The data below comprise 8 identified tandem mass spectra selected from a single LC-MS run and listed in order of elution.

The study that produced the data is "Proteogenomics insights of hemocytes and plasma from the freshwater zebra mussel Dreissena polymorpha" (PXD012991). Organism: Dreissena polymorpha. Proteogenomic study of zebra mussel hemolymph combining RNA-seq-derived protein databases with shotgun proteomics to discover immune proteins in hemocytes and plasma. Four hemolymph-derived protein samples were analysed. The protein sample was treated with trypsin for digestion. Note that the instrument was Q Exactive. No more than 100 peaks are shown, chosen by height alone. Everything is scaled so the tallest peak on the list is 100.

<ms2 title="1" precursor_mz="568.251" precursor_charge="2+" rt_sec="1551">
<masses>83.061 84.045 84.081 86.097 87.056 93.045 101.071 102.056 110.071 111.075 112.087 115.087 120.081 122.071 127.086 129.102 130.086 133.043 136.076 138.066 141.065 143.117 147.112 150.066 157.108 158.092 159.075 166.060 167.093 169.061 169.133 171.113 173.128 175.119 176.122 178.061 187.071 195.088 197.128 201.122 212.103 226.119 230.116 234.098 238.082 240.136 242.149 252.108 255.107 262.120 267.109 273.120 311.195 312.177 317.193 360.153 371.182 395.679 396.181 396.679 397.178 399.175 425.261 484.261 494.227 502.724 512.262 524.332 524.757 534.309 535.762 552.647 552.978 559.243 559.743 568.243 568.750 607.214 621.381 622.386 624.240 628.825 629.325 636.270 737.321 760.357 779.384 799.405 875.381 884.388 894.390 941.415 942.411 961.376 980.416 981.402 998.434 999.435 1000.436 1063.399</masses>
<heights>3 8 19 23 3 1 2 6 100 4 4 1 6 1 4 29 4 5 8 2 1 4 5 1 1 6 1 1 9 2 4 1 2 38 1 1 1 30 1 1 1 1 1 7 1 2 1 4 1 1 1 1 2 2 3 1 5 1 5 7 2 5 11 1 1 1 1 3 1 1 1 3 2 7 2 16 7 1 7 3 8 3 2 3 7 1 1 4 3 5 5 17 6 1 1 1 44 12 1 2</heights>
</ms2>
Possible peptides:
1. HGGFLSC(cam)SDR, very strong, 99%
Modifications: carbamidomethylation on C7; Intensity explained: 61%
Ions assigned:
175.119 → y1
624.240 → y5
737.321 → y6
884.388 → y7
941.415 → y8
998.434 → y9
195.088 → b2
252.108 → b3
399.175 → b4
512.262 → b5
961.376 → b9
157.108 → y1-H2O
158.092 → y1-NH3
273.120 → y2-NH3
360.153 → y3-NH3
607.214 → y5-NH3
980.416 → y9-H2O
981.402 → y9-NH3
234.098 → b3-H2O
167.093 → a2
371.182 → a4
559.243 → precursor-H2O(2+)
173.128 → int. LS-CO
201.122 → int. LS
262.120 → int. GGF
86.097 → imm L/I
110.071 → imm H
112.087 → imm R-NH3
120.081 → imm F
133.043 → imm C(cam)
111.075 → imm H 13C
176.122 → y1 13C
559.743 → precursor-H2O(2+) 13C
942.411 → y8 13C
999.435 → y9 13C
1000.436 → y9 13C2

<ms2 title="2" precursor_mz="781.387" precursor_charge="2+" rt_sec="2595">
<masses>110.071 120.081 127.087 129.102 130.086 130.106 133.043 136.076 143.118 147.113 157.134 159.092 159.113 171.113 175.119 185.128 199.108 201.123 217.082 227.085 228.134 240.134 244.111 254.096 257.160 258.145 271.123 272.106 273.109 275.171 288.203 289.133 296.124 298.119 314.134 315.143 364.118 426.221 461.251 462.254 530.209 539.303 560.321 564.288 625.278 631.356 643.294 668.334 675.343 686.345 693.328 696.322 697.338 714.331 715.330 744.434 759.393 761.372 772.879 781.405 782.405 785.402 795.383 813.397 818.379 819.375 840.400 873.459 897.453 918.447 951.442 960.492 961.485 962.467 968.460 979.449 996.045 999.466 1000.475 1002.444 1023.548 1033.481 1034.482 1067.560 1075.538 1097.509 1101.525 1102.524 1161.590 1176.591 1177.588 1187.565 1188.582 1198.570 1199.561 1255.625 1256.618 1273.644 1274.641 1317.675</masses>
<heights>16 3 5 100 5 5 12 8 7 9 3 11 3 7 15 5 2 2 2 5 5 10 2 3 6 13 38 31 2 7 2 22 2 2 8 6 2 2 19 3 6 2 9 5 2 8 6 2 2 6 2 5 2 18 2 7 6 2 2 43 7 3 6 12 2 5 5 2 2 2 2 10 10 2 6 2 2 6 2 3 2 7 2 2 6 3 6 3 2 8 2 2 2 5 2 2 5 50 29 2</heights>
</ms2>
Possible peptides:
1. C(cam)KPTDSELAVWQK, very strong, 99%
Modifications: carbamidomethylation on C1; Intensity explained: 57%
Ions assigned:
147.113 → y1
275.171 → y2
461.251 → y3
560.321 → y4
631.356 → y5
744.434 → y6
1075.538 → y9
1176.591 → y10
1273.644 → y11
289.133 → b2
1101.525 → b10
129.102 → y1-H2O
130.086 → y1-NH3
257.160 → y2-H2O
258.145 → y2-NH3
1255.625 → y11-H2O
1256.618 → y11-NH3
271.123 → b2-H2O
272.106 → b2-NH3
133.043 → a1
772.879 → precursor-NH3(2+)
296.124 → int. PTD-H2O
314.134 → int. PTD
530.209 → int. PTDSE
643.294 → int. PTDSEL
159.092 → imm W
130.106 → y1-H2O 13C
273.109 → b2-NH3 13C
462.254 → y3 13C
1102.524 → b10 13C
1177.588 → y10 13C
1274.641 → y11 13C
Probably co-isolated: ALLNNSHLYHLAVDKDLHNR (3+, m/z 781.75): y1 175.119, b2 185.128, y3 426.221, y4 539.303, y7 897.453, y9 1067.560

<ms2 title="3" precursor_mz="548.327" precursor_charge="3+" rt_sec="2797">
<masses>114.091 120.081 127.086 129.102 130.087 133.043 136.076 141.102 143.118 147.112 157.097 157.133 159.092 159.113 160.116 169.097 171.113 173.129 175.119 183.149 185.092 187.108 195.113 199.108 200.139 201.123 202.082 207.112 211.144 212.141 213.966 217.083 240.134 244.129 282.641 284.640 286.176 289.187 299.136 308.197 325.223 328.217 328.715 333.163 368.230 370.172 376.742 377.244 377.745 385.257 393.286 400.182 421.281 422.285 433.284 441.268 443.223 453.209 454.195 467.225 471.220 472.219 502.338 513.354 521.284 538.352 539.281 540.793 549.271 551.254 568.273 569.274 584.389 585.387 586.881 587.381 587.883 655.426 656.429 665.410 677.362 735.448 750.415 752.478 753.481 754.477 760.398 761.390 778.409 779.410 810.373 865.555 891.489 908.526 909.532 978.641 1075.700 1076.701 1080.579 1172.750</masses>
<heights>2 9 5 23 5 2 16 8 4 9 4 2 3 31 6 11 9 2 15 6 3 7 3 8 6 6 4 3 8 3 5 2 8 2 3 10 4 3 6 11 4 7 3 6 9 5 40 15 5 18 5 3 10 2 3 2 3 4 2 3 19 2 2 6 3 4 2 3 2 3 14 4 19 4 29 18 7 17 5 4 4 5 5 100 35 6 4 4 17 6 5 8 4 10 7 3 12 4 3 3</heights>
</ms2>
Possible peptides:
1. TPSNAPPLLPAAKPIR, very strong, 98%
Modifications: none; Intensity explained: 72%
Ions assigned:
175.119 → y1
385.257 → y3
513.354 → y4
584.389 → y5
655.426 → y6
328.217 → y6(2+)
752.478 → y7
376.742 → y7(2+)
865.555 → y8
433.284 → y8(2+)
978.641 → y9
1075.700 → y10
538.352 → y10(2+)
1172.750 → y11
586.881 → y11(2+)
199.108 → b2
400.182 → b4
471.220 → b5
568.273 → b6
778.409 → b8
891.489 → b9
368.230 → y3-NH3
735.448 → y7-NH3
453.209 → b5-H2O
454.195 → b5-NH3
760.398 → b8-H2O
761.390 → b8-NH3
171.113 → a2
443.223 → a5
750.415 → a8
141.102 → int. AP-CO
157.097 → int. PS-CO
169.097 → int. AP
183.149 → int. PL-CO
185.092 → int. PS
195.113 → int. PP
200.139 → int. AK
202.082 → int. SN
211.144 → int. PL
240.134 → int. PAA
299.136 → int. PSN
308.197 → int. PPL
370.172 → int. PSNA
421.281 → int. PPLL
467.225 → int. PSNAP
328.715 → y6(2+) 13C
377.244 → y7(2+) 13C
377.745 → y7(2+) 13C2
422.285 → int. PPLL 13C
472.219 → b5 13C
569.274 → b6 13C
585.387 → y5 13C
587.381 → y11(2+) 13C
587.883 → y11(2+) 13C2
656.429 → y6 13C
753.481 → y7 13C
779.410 → b8 13C
1076.701 → y10 13C

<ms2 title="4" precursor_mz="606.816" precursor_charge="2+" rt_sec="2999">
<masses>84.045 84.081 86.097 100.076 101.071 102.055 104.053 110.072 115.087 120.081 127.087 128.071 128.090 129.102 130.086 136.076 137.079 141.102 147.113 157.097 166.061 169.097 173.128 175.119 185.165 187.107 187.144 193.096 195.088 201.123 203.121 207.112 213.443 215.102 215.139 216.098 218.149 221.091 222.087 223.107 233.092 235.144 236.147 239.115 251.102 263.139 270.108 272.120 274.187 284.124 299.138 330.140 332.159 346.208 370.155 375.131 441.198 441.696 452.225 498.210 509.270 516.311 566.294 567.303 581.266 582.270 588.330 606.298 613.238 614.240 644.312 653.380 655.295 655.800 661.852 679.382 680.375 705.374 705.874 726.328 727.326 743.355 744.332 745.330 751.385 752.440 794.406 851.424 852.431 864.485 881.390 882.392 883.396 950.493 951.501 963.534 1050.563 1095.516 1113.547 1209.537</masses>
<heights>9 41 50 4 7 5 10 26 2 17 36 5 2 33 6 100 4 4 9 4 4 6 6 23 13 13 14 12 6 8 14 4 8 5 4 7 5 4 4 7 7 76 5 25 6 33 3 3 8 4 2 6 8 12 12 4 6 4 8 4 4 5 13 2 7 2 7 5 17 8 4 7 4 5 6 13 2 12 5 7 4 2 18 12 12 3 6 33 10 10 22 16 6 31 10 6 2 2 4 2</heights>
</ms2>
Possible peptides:
1. VYVGDLGYGAAK, very strong, 99%
Modifications: none; Intensity explained: 45%
Ions assigned:
147.113 → y1
218.149 → y2
346.208 → y4
509.270 → y5
566.294 → y6
679.382 → y7
794.406 → y8
851.424 → y9
950.493 → y10
1113.547 → y11
263.139 → b2
129.102 → y1-H2O
130.086 → y1-NH3
201.123 → y2-NH3
235.144 → a2
84.081 → imm K-NH3
86.097 → imm L/I
136.076 → imm Y
137.079 → imm Y 13C
236.147 → a2 13C
852.431 → y9 13C
951.501 → y10 13C

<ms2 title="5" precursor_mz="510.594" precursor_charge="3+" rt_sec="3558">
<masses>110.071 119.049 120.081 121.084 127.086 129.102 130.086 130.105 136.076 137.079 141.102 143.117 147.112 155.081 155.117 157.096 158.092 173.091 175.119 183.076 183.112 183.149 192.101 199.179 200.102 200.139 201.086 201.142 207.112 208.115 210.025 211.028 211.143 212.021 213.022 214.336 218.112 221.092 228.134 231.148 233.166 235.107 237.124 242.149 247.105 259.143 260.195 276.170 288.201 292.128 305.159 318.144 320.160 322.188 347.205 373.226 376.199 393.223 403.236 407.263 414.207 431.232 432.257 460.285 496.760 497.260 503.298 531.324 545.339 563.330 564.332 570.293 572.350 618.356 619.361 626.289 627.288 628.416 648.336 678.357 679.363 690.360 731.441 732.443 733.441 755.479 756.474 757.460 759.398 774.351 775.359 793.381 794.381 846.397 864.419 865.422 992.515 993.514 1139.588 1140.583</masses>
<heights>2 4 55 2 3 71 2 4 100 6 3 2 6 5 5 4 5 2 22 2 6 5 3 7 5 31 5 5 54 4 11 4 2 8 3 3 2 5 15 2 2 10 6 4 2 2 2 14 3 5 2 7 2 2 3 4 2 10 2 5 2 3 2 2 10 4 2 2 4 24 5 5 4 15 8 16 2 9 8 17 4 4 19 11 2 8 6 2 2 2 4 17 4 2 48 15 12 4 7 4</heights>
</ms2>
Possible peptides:
1. AYGVFKADDGLAFR, strong, 90%
Modifications: none; Intensity explained: 69%
Ions assigned:
175.119 → y1
322.188 → y2
393.223 → y3
563.330 → y5
678.357 → y6
793.381 → y7
864.419 → y8
992.515 → y9
496.760 → y9(2+)
1139.588 → y10
570.293 → y10(2+)
648.336 → y12(2+)
235.107 → b2
292.128 → b3
158.092 → y1-NH3
305.159 → y2-NH3
376.199 → y3-NH3
207.112 → a2
129.102 → int. GV-CO
157.096 → int. GV
200.139 → int. KA
221.092 → int. YG
242.149 → int. GLA
276.170 → int. FK
320.160 → int. YGV
347.205 → int. FKA
432.257 → int. GVFK
120.081 → imm F
136.076 → imm Y
121.084 → imm F 13C
130.105 → int. GV-CO 13C
137.079 → imm Y 13C
201.142 → int. KA 13C
208.115 → a2 13C
497.260 → y9(2+) 13C
564.332 → y5 13C
679.363 → y6 13C
794.381 → y7 13C
865.422 → y8 13C
993.514 → y9 13C
1140.583 → y10 13C

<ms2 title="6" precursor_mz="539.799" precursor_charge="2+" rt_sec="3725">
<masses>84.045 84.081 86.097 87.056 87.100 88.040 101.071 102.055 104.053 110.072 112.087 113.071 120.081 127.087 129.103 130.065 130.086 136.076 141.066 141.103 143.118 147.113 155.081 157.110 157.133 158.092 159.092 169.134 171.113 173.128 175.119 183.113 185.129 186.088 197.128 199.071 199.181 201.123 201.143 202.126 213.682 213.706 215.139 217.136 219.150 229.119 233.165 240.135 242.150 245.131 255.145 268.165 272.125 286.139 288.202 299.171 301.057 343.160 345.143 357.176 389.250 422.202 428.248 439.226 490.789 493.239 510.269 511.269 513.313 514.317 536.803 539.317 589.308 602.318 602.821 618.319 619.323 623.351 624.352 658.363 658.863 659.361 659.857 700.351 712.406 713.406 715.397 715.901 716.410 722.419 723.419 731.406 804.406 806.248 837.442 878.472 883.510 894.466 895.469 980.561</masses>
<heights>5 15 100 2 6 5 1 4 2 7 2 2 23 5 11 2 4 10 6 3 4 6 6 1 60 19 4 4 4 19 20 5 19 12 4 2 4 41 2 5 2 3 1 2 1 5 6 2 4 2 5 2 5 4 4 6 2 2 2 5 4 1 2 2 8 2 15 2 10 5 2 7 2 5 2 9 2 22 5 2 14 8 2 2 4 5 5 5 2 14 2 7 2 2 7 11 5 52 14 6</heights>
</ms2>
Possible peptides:
1. SLFINDTLR, very strong, 99%
Modifications: none; Intensity explained: 36%
Ions assigned:
175.119 → y1
288.202 → y2
389.250 → y3
618.319 → y5
731.406 → y6
878.472 → y7
201.123 → b2
158.092 → y1-NH3
183.113 → b2-H2O
173.128 → a2
343.160 → int. IND
86.097 → imm L/I
87.056 → imm N
88.040 → imm D
112.087 → imm R-NH3
120.081 → imm F
87.100 → imm L/I 13C
202.126 → b2 13C
619.323 → y5 13C

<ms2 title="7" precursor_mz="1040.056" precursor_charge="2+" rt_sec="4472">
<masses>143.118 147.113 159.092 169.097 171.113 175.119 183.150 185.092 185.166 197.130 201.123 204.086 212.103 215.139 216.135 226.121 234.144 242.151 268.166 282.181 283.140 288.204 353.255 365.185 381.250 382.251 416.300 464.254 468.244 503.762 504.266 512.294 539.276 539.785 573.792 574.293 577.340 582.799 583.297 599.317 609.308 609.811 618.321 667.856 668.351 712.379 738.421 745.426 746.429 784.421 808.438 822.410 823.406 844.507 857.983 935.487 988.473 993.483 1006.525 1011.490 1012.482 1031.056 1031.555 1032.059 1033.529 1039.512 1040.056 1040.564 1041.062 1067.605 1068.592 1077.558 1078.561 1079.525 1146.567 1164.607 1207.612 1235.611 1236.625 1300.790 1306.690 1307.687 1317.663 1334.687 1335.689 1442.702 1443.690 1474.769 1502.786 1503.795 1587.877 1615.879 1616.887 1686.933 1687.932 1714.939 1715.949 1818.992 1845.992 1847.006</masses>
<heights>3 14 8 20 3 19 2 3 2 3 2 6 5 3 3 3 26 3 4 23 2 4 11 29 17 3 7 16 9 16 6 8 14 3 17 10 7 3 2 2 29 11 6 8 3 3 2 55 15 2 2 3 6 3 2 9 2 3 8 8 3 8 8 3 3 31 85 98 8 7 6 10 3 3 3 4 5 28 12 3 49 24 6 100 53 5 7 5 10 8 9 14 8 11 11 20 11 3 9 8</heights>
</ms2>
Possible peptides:
1. RYALC(cam)SALAASAVPALVMSK, very strong, 99%
Modifications: carbamidomethylation on C5; Intensity explained: 57%
Ions assigned:
147.113 → y1
234.144 → y2
365.185 → y3
464.254 → y4
577.340 → y5
745.426 → y7
844.507 → y8
822.410 → b7
935.487 → b8
1006.525 → b9
1077.558 → b10
539.276 → b10(2+)
1164.607 → b11
582.799 → b11(2+)
1235.611 → b12
618.321 → b12(2+)
1334.687 → b13
667.856 → b13(2+)
1502.786 → b15
1615.879 → b16
808.438 → b16(2+)
1714.939 → b17
857.983 → b17(2+)
1845.992 → b18
216.135 → y2-H2O
1146.567 → b11-H2O
573.792 → b11-H2O(2+)
609.308 → b12-H2O(2+)
1317.663 → b13-NH3
1587.877 → a16
1031.056 → precursor-H2O(2+)
143.118 → int. AV-CO
169.097 → int. PA
171.113 → int. AV
197.130 → int. VP
268.166 → int. AVP
282.181 → int. PAL
381.250 → int. VPAL
512.294 → int. PALVM
382.251 → int. VPAL 13C
574.293 → b11-H2O(2+) 13C
583.297 → b11(2+) 13C
609.811 → b12-H2O(2+) 13C
746.429 → y7 13C
1031.555 → precursor-H2O(2+) 13C
1032.059 → precursor-H2O(2+) 13C2
1078.561 → b10 13C
1335.689 → b13 13C
1503.795 → b15 13C
1616.887 → b16 13C
1715.949 → b17 13C
1847.006 → b18 13C

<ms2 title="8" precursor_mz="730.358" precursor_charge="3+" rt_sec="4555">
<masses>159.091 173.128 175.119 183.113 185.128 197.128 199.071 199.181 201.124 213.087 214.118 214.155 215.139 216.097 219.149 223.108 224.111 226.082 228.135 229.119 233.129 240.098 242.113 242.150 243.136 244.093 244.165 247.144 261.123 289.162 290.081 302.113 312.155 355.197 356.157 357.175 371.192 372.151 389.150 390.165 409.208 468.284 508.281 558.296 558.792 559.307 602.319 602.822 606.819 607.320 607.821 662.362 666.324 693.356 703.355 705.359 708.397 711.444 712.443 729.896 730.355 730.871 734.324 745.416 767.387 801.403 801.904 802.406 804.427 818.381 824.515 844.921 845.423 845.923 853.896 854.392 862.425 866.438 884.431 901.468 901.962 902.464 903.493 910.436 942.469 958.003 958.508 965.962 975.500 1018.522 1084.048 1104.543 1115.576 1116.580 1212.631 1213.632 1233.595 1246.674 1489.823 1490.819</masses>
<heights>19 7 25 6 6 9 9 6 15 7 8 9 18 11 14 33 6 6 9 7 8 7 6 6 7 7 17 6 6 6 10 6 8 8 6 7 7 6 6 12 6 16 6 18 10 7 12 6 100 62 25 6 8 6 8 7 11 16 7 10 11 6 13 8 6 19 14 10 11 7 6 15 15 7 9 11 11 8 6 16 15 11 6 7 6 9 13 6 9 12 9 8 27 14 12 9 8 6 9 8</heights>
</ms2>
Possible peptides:
1. LEQLAQSWEELKNMAENR, strong, 90%
Modifications: none; Intensity explained: 12%
Ions assigned:
175.119 → y1
289.162 → y2
734.324 → y6
862.425 → y7
975.500 → y8
1104.543 → y9
1233.595 → y10
243.136 → b2
371.192 → b3
215.139 → a2
730.355 → precursor(3+)
159.091 → imm W